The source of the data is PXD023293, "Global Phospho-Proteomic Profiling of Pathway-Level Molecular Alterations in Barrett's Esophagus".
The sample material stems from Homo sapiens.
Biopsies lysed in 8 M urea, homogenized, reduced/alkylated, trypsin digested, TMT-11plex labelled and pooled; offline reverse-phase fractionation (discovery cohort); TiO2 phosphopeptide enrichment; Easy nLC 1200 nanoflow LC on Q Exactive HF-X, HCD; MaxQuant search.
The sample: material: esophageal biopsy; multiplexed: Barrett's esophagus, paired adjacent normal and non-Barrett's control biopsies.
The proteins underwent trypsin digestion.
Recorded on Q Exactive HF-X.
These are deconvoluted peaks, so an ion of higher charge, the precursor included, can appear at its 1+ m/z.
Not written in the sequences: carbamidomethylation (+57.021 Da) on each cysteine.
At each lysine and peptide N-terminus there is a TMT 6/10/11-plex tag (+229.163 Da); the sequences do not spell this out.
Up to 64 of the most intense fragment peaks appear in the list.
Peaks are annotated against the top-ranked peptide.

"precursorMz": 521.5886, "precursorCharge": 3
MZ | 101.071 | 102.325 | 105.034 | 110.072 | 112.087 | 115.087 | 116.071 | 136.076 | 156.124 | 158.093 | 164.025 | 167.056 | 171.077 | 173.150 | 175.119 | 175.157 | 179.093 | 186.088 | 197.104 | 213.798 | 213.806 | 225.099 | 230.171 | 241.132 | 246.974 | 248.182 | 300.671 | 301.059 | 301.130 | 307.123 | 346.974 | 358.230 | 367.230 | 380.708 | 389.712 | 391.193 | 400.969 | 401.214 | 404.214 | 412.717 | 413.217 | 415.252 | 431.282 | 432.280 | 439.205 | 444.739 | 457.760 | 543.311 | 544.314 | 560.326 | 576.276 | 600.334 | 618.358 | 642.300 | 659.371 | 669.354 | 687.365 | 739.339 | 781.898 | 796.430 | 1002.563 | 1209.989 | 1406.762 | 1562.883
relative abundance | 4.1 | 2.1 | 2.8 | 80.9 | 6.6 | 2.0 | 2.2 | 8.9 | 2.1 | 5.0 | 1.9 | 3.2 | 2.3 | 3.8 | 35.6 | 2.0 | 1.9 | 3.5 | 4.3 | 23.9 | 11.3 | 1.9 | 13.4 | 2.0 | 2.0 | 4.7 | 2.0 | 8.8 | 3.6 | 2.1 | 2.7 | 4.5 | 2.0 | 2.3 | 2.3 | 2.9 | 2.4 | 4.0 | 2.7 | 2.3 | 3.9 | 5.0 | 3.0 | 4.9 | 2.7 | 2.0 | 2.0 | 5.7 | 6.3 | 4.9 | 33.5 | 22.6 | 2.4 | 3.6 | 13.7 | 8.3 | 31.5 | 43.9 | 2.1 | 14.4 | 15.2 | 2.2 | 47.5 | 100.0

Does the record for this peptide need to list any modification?
No, none to report.

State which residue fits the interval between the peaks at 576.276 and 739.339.
The residue matching the gap of 163.063 is tyrosine (Y), residue mass 163.063.

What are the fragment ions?
ion	m/z
immonium H	110.072
y6+	739.339
y1+	175.119
y5+	576.276
b5+	687.365
b4+	600.334
a5+	659.371
whole tag	230.171
immonium Y	136.076
b5-H2O+	669.354
immonium R-NH3	112.087
b3+	543.311
y1-NH3+	158.093
b2+	415.252
b1+	358.230
internal SH-CO	197.104
immonium Q	101.071
internal HY	301.130
internal GQ	186.088
y3+	391.193
b6++	412.717
internal SH	225.099

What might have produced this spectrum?
QGQGSHYGQTDR
Assignment confidence: very strong

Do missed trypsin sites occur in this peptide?
No missed sites.

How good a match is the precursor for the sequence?
The expected m/z is 521.5885, making the error +0.2 ppm.